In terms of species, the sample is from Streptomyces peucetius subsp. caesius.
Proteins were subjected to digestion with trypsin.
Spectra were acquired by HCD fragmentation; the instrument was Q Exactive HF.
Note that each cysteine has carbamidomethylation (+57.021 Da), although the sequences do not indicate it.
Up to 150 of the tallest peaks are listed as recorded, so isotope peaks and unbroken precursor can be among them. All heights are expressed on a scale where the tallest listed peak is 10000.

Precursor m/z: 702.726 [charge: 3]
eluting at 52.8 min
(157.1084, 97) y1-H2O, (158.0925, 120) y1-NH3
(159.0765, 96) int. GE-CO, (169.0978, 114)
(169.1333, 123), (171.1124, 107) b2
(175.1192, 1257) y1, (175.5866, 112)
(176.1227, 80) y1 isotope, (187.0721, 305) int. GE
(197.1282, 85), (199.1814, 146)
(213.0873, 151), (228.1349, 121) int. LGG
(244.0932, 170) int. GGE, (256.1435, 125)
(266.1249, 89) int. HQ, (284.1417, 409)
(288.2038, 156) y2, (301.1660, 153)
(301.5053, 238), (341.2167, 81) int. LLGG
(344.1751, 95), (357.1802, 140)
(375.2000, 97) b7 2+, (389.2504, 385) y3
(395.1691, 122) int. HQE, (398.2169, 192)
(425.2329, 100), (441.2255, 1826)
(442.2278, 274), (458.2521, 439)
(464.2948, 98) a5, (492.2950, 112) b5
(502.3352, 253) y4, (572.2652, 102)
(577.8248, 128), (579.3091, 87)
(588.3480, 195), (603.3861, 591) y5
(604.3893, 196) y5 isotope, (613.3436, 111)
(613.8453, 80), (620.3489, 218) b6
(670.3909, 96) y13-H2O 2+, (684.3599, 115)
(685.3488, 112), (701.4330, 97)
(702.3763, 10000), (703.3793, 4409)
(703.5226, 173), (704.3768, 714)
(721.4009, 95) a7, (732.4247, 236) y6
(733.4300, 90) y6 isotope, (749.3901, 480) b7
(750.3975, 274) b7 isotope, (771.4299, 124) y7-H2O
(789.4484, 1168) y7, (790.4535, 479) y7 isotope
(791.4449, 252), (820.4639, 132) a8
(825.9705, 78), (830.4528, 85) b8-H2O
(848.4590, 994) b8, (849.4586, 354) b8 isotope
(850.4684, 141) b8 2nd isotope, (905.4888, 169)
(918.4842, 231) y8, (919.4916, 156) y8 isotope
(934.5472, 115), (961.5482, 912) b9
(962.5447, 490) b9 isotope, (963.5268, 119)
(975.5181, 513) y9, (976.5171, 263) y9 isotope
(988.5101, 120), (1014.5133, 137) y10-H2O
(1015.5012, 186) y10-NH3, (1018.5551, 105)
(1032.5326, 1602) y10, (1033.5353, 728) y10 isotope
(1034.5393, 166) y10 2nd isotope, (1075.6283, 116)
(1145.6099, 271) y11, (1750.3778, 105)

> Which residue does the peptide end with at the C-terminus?
The residue is arginine (R).

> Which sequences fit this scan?
GLLAHQEVLLGGEGETLTIR - 99%

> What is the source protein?
4-hydroxy-tetrahydrodipicolinate reductase (dapB, A0ABY6ICP3), residues 194 to 213.

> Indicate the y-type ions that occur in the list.
y1, y2, y3, y4, y5, y6, y7, y8, y9, y10 and y11.

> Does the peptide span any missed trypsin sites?
None.